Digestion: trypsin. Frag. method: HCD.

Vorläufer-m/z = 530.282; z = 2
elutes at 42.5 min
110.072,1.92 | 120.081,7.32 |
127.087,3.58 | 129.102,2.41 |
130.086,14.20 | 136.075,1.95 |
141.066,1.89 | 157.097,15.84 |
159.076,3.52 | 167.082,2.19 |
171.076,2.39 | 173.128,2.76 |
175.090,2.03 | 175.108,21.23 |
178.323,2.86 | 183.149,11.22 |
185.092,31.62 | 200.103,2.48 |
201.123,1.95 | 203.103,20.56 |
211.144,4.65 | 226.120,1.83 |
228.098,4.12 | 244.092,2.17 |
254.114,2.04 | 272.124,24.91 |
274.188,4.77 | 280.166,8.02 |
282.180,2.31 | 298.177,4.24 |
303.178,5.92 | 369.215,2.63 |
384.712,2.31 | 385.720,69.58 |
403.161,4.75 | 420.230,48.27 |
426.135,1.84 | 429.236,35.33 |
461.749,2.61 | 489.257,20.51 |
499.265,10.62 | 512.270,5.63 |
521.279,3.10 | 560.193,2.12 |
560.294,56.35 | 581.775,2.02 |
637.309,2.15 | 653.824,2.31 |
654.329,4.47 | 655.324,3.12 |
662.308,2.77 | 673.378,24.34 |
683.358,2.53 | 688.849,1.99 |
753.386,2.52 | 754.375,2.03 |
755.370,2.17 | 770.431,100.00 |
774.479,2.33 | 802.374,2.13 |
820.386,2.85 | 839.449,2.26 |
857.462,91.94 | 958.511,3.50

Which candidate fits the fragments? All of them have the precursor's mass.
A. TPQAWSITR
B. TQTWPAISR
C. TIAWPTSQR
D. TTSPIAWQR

Answer: D
b and y ions that find a matching peak: 1 for A, 1 for B, 2 for C and 10 for D.

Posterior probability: 99%
Peaks accounted for: a2 175.108 | int(PI-CO) 183.149 | b2-H2O 185.092 | b2 203.103 | int(PI) 211.144 | b3-H2O 272.124 | int(SPI-H2O) 280.166 | int(PIA) 282.180 | int(SPI) 298.177 | y2 303.178 | int(SPIA) 369.215 | y6++ 385.720 | y7-H2O++ 420.230 | y7++ 429.236 | y3 489.257 | int(IAWQ) 499.265 | precursor-H2O++ 521.279 | y4 560.294 | y5 673.378 | y6 770.431 | y7-H2O 839.449 | y7 857.462 | y8 958.511